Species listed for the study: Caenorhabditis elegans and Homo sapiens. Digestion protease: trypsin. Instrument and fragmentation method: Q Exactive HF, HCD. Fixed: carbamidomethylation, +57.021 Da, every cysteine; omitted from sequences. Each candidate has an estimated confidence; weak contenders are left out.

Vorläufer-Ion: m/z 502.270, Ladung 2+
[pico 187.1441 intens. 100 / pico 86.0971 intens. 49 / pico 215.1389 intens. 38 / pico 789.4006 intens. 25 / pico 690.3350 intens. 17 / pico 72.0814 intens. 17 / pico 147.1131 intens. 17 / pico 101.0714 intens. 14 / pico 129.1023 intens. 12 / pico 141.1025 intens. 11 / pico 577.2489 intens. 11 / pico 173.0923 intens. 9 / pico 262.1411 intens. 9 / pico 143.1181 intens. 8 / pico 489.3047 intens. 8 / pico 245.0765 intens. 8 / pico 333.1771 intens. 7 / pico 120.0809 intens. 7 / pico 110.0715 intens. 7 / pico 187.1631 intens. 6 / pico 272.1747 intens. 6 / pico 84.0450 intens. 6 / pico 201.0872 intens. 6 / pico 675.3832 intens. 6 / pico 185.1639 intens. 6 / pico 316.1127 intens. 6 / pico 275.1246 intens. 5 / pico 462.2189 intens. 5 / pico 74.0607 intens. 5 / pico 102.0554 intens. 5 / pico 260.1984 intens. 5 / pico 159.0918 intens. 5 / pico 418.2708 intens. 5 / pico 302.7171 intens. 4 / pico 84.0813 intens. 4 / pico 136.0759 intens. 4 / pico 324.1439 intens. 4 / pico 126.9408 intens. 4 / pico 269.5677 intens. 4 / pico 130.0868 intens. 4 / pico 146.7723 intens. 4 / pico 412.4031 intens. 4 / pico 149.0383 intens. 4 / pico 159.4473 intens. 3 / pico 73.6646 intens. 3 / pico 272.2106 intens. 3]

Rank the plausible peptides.
TLVLDEADK 99%

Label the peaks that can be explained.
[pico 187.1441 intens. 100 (a2) / pico 86.0971 intens. 49 (immonium L/I) / pico 215.1389 intens. 38 (b2) / pico 789.4006 intens. 25 (y7) / pico 690.3350 intens. 17 (y6) / pico 72.0814 intens. 17 (immonium V) / pico 147.1131 intens. 17 (y1) / pico 101.0714 intens. 14 (n/a) / pico 129.1023 intens. 12 (y1-H2O) / pico 141.1025 intens. 11 (n/a) / pico 577.2489 intens. 11 (y5) / pico 173.0923 intens. 9 (int. EA-CO) / pico 262.1411 intens. 9 (y2) / pico 143.1181 intens. 8 (n/a) / pico 489.3047 intens. 8 (n/a) / pico 245.0765 intens. 8 (int. DE) / pico 333.1771 intens. 7 (y3) / pico 120.0809 intens. 7 (n/a) / pico 110.0715 intens. 7 (n/a) / pico 187.1631 intens. 6 (n/a) / pico 272.1747 intens. 6 (n/a) / pico 84.0450 intens. 6 (immonium E-H2O) / pico 201.0872 intens. 6 (int. EA) / pico 675.3832 intens. 6 (n/a) / pico 185.1639 intens. 6 (n/a) / pico 316.1127 intens. 6 (int. DEA) / pico 275.1246 intens. 5 (n/a) / pico 462.2189 intens. 5 (y4) / pico 74.0607 intens. 5 (a1) / pico 102.0554 intens. 5 (immonium E) / pico 260.1984 intens. 5 (n/a) / pico 159.0918 intens. 5 (n/a) / pico 418.2708 intens. 5 (n/a) / pico 302.7171 intens. 4 (n/a) / pico 84.0813 intens. 4 (immonium K-NH3) / pico 136.0759 intens. 4 (n/a) / pico 324.1439 intens. 4 (n/a) / pico 126.9408 intens. 4 (n/a) / pico 269.5677 intens. 4 (n/a) / pico 130.0868 intens. 4 (y1-NH3) / pico 146.7723 intens. 4 (n/a) / pico 412.4031 intens. 4 (n/a) / pico 149.0383 intens. 4 (n/a) / pico 159.4473 intens. 3 (n/a) / pico 73.6646 intens. 3 (n/a) / pico 272.2106 intens. 3 (n/a)]

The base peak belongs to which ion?
Assignment for m/z 187.1441: a2, i.e. the first 2 residues (TL), charge 1+, minus CO.

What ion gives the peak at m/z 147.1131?
Ion y1 is the peak at m/z 147.1131: the last residue (K), charge 1+.

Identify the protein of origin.
ATP-dependent RNA helicase cgh-1 (cgh-1, Q95YF3, Caenorhabditis elegans), residues 188 to 196.

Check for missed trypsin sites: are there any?
Missed sites: 0.